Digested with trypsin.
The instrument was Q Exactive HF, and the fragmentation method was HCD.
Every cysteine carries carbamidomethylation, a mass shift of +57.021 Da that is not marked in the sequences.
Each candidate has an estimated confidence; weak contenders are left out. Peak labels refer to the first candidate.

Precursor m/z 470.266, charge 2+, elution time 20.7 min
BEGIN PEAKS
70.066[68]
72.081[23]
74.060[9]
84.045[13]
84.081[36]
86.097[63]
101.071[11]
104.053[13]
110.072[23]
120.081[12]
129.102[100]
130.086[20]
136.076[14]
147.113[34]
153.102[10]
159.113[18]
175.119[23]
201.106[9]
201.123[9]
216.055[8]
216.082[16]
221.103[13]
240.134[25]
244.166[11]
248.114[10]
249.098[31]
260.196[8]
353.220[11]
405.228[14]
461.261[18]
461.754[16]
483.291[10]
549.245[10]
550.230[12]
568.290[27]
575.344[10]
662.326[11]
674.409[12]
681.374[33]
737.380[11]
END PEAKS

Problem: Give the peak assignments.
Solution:
147.113  y1 +K
260.196  y2 +L
575.344  y5 +SDL
674.409  y6 +V
129.102  y1-H2O
130.086  y1-NH3
248.114  b2-H2O
249.098  b2-NH3
549.245  b5-H2O
550.230  b5-NH3
662.326  b6-H2O
101.071  a1
461.261  prec-H2O²⁺
461.754  prec-NH3²⁺
72.081  Imm-V
84.045  Imm-Q-NH3
84.081  Imm-K-NH3
86.097  Imm-L/I
110.072  Imm-H

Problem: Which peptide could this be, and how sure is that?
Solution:
- QHVSDLLK 99%

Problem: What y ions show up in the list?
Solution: y1, y2, y5 and y6.

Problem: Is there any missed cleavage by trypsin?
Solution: No missed cleavages.